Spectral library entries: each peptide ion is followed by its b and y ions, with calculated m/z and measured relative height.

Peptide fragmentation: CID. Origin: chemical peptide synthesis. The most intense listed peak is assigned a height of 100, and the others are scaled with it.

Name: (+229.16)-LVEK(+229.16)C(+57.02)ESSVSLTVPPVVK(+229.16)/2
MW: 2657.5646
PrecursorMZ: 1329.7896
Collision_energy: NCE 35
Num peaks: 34
376.276 3 y1
475.344 6 y2
571.365 1 b3
574.413 3 y3
671.465 6 y4
745.918 1 b9++
768.518 100 y5
789.434 2 b10++
845.976 2 b11++
867.586 6 y6
896.500 4 b12++
928.623 3 b4
946.034 3 b13++
968.634 6 y7
994.561 2 b14++
1044.611 5 y15++
1081.718 4 y8
1088.654 2 b5
1092.621 1 b16++
1109.132 2 y16++
1158.666 1 y17++
1168.750 6 y9
1217.696 6 b6
1267.819 4 y10
1304.728 3 b7
1354.851 1 y11
1391.760 4 b8
1441.883 2 y12
1490.829 11 b9
1577.861 5 b10
1690.945 9 b11
1730.956 1 y14
1791.993 12 b12
1891.061 53 b13

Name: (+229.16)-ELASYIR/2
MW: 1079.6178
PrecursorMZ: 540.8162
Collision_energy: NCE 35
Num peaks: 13
175.119 33 y1
288.203 2 y2
305.171 4 y5++
359.213 49 b1
361.713 2 y6++
451.266 7 y3
472.297 31 b2
543.334 5 b3
609.336 18 y5
630.366 51 b4
722.420 71 y6
793.429 100 b5
906.513 75 b6

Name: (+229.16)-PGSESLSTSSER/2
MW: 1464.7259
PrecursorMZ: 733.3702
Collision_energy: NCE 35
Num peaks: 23
304.162 6 y2
327.223 2 b1
384.244 17 b2
391.194 13 y3
471.276 21 b3
478.226 12 y4
541.752 2 y10++
570.262 2 y11++
579.273 13 y5
600.319 75 b4
666.305 27 y6
687.351 48 b5
779.389 17 y7
800.435 61 b6
866.421 82 y8
887.467 46 b7
988.515 34 b8
995.464 25 y9
1075.547 26 b9
1082.496 26 y10
1139.517 33 y11
1162.579 20 b10
1291.621 100 b11

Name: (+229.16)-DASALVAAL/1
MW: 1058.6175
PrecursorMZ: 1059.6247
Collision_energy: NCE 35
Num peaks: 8
345.197 3 b1
416.234 3 b2
503.266 7 b3
574.303 22 b4
687.387 65 b5
786.456 100 b6
857.493 99 b7
928.530 99 b8

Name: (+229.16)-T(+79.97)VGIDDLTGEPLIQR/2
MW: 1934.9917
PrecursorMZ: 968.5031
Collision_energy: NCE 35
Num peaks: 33
303.178 2 y2
411.184 7 b1
416.262 12 y3
457.259 12 y8++
510.253 4 b2
513.801 4 y9++
529.346 5 y4
567.274 3 b3
571.314 38 y10++
626.398 44 y5
628.828 5 y11++
680.358 6 b4
685.370 2 y12++
713.880 2 y13++
755.441 7 y6
763.415 4 y14++
795.385 41 b5
812.462 32 y7
910.412 100 b6
913.510 22 y8
1023.496 29 b7
1026.594 44 y9
1124.544 9 b8
1141.621 38 y10
1181.565 2 b9
1256.648 30 y11
1310.608 24 b10
1369.732 4 y12
1426.754 18 y13
1520.745 11 b12
1525.822 17 y14
1633.829 2 b13
1761.887 17 b14

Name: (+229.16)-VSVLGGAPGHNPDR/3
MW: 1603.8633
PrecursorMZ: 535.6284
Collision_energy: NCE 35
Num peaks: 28
175.119 13 y1
290.146 20 y2
319.654 15 y5++
329.239 3 b1
348.165 5 y6++
387.199 25 y3
396.691 100 y7++
416.271 5 b2
432.210 8 y8++
460.720 5 y9++
489.231 15 y10++
501.242 25 y4
515.339 33 b3
545.773 2 y11++
552.822 8 b10++
609.843 23 b11++
628.423 15 b4
638.300 18 y5
658.370 3 b12++
685.445 8 b5
695.322 13 y6
715.883 38 b13++
742.466 33 b6
792.375 46 y7
813.503 57 b7
863.412 2 y8
967.577 2 b9
977.455 2 y10

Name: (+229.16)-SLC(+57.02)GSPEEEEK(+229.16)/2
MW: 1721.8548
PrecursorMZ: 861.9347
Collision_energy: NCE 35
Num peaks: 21
317.202 14 b1
376.276 26 y1
430.286 13 b2
505.318 25 y2
590.317 28 b3
634.361 30 y3
647.338 19 b4
703.837 2 y10++
734.370 59 b5
763.404 32 y4
831.423 3 b6
892.446 5 y5
960.466 23 b7
989.499 100 y6
1076.531 17 y7
1089.508 27 b8
1133.552 38 y8
1218.551 25 b9
1293.583 29 y9
1347.594 24 b10
1406.667 20 y10

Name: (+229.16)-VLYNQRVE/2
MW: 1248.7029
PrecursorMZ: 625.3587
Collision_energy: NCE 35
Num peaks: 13
247.129 3 y2
329.239 21 b1
403.230 3 y3
442.323 24 b2
502.298 100 b6++
531.289 4 y4
551.832 38 b7++
605.386 20 b3
645.331 7 y5
719.429 14 b4
808.395 21 y6
847.488 8 b5
921.479 47 y7

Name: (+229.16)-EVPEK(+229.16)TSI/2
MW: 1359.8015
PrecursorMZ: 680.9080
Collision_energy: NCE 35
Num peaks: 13
359.213 61 b1
452.271 3 y6++
458.281 57 b2
501.805 3 y7++
521.321 20 b5++
555.334 3 b3
571.845 31 b6++
615.361 48 b7++
677.440 2 y4
684.377 2 b4
806.482 3 y5
903.535 100 y6
1002.603 28 y7

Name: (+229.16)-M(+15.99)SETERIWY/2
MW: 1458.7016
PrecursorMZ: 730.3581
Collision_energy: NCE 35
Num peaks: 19
368.160 14 y2
377.206 14 b1
434.222 2 y6++
464.238 3 b2
481.245 8 y3
490.239 59 b6++
542.259 1 y8++
546.781 26 b7++
593.280 37 b3
637.346 54 y4
639.821 100 b8++
694.328 9 b4
766.388 8 y5
823.370 27 b5
867.436 47 y6
979.472 5 b6
996.479 16 y7
1083.510 40 y8
1092.556 10 b7

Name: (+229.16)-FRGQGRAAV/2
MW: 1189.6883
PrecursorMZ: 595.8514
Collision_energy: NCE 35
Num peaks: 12
377.239 3 b1
407.736 4 y8++
416.262 1 y4
466.275 38 b6++
473.283 2 y5
501.793 23 b7++
533.340 12 b2
537.312 100 b8++
658.363 19 y7
718.420 2 b4
775.441 3 b5
814.464 3 y8

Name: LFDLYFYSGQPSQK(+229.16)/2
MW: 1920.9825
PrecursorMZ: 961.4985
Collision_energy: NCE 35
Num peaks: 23
376.276 20 y1
489.271 3 b4
504.334 3 y2
562.301 2 y8++
591.366 3 y3
635.835 2 y9++
652.334 5 b5
688.419 100 y4
717.367 7 y10++
799.403 13 b6
816.478 9 y5
831.422 9 y12++
873.499 23 y6
904.956 3 y13++
1049.498 7 b8
1106.519 6 b9
1123.594 25 y8
1234.578 31 b10
1270.663 18 y9
1331.631 2 b11
1418.663 1 b12
1433.726 6 y10
1546.721 6 b13

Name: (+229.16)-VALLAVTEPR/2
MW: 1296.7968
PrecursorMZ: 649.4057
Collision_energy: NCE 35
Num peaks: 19
272.172 100 y2
301.169 10 y5++
329.239 21 b1
400.276 19 b2
401.214 3 y3
485.290 4 y9++
502.262 7 y4
513.360 27 b3
601.330 9 y5
626.444 32 b4
672.367 20 y6
697.481 36 b5
785.452 25 y7
796.549 41 b6
897.597 22 b7
898.536 24 y8
969.573 54 y9
1026.640 66 b8
1123.692 2 b9

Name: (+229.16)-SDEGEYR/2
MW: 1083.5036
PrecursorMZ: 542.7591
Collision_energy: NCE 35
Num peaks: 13
175.119 3 y1
317.202 11 b1
338.182 51 y2
384.662 100 y6++
432.229 23 b2
467.225 3 y3
524.246 20 y4
561.272 6 b3
618.293 4 b4
653.289 18 y5
747.336 60 b5
768.316 12 y6
910.399 5 b6